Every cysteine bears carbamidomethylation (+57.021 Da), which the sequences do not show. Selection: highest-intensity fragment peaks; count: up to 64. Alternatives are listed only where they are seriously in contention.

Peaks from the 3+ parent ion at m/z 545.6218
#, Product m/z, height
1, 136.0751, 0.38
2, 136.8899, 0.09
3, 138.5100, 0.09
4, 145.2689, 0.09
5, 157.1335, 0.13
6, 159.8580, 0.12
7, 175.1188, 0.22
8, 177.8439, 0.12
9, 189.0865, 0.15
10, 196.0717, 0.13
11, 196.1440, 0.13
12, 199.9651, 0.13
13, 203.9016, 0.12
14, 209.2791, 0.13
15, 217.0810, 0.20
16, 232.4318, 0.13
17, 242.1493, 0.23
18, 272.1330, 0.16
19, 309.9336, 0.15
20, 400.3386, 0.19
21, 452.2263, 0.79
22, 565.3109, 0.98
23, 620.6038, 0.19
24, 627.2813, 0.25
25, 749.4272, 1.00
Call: TDANTAALQAILYNR
Chance of being right: 90%
Other candidates: none in contention
Elemental formula: C70H115N21O24
Calculated mass: 1633.8424 Da
Explained intensity: 69%
Order taken from the database: T1-D2, A3-Q9, A10-I11, Y13-N14
Labelled peaks: {"y6": 749.4272, "y4": 565.3109, "y3": 452.2263, "imm. Y": 136.0751, "b7-H2O": 627.2813, "internal LQ": 242.1493, "y1": 175.1188, "b2": 217.0810, "y2-NH3": 272.1330, "a2": 189.0865}

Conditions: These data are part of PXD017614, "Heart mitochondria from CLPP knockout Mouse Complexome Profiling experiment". The sample was prepared from Mus musculus. Experimental condition: material: heart mitochondria; extract: digitonin, BN-PAGE gel slices. Digestion was done with trypsin. MS used: Q Exactive. Fragments with a clear isotope pattern were recalculated as singly charged ions.